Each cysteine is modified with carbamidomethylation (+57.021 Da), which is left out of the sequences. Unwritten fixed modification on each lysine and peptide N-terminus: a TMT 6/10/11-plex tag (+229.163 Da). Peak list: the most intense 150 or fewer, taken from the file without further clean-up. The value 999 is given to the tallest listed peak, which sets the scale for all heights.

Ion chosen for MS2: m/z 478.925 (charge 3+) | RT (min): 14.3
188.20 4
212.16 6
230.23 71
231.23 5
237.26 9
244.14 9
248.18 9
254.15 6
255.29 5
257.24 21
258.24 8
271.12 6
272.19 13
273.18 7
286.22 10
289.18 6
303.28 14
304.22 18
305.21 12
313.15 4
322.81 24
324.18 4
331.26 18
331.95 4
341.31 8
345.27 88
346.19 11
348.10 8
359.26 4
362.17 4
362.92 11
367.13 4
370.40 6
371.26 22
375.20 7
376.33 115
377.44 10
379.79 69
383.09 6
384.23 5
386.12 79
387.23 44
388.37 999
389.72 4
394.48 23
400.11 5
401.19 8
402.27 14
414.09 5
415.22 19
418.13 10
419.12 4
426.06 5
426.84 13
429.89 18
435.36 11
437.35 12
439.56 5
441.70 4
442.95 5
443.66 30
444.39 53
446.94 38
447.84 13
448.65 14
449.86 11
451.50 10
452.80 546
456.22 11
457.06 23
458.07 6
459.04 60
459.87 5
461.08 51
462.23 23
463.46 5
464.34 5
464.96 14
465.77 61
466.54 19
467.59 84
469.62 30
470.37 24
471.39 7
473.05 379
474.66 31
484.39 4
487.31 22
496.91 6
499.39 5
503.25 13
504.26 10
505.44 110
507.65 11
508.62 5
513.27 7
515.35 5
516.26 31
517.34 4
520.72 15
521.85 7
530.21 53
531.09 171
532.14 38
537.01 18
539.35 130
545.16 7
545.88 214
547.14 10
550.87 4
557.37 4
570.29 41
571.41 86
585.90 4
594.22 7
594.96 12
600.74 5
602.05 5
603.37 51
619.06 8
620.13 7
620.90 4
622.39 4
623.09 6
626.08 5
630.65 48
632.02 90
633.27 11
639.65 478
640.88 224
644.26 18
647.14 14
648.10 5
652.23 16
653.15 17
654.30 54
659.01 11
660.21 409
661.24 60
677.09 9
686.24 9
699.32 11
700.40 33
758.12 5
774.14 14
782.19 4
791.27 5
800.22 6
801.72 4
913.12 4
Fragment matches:
* 376.33 = y1+ +K
* 505.44 = y2+ +E
* 388.37 = y4++ +NR
* 452.80 = y5++ +E
* 545.88 = y7++ +GE
* 345.27 = b1+ +D
* 531.09 = b3+ +GE
* 660.21 = b4+ +E
* 465.77 = b6++ +NR
* 530.21 = b7++ +E
* 487.31 = y2-H2O+
* 473.05 = precursor-H2O+++
* 377.44 = y1+ isotope
* 532.14 = b3+ isotope
* 661.24 = b4+ isotope
Sequence: DGEENREK
Est. probability: 99%
Could also be: none
Intensity explained: 53%; Cleavages seen: 5 of 7; Taxon: Mus musculus; Measured neutral mass: 1433.753 Da

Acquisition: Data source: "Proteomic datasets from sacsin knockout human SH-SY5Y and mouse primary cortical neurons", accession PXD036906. Sample species: Mus musculus. The proteins were cleaved with trypsin. These are CID spectra. Expect fragment mass errors of up to 0.5 m/z.